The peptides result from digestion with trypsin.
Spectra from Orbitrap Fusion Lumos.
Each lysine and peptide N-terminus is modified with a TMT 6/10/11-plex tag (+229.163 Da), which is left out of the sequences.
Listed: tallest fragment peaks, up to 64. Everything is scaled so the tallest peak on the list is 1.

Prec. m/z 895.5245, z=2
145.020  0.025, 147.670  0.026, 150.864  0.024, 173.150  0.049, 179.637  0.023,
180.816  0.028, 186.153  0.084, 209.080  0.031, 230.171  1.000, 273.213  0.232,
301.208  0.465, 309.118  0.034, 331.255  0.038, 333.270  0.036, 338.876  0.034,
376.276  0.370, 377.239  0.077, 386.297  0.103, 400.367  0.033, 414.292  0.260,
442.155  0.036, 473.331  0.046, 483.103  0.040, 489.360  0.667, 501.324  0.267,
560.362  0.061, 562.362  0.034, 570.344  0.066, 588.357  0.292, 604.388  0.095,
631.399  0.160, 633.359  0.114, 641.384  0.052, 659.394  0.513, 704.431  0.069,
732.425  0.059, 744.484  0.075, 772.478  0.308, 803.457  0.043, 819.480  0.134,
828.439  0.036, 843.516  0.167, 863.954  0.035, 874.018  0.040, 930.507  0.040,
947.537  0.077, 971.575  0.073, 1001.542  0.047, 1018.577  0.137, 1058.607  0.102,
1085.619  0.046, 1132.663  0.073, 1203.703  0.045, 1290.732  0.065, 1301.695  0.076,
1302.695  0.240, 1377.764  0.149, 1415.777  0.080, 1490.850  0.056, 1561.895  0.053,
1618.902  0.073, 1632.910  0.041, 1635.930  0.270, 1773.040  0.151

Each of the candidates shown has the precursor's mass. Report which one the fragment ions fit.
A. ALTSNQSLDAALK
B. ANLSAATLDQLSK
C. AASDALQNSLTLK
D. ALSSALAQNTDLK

Chosen: D (ALSSALAQNTDLK).

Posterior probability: 0.99
Assigned peaks:
- tag ion, 230.17
- a1, 273.21
- b1, 301.21
- y1, 376.28
- a2, 386.30
- b2, 414.29
- a3, 473.33
- y2, 489.36
- b3, 501.32
- a4, 560.36
- b4-H2O, 570.34
- b4, 588.36
- y3, 604.39
- a5, 631.40
- b5-H2O, 641.38
- b5, 659.39
- a6, 744.48
- b6, 772.48
- y5, 819.48
- b7, 843.52
- y6-NH3, 930.51
- y6, 947.54
- b8, 971.58
- y7-NH3, 1001.54
- y7, 1018.58
- b9, 1085.62
- b11, 1301.70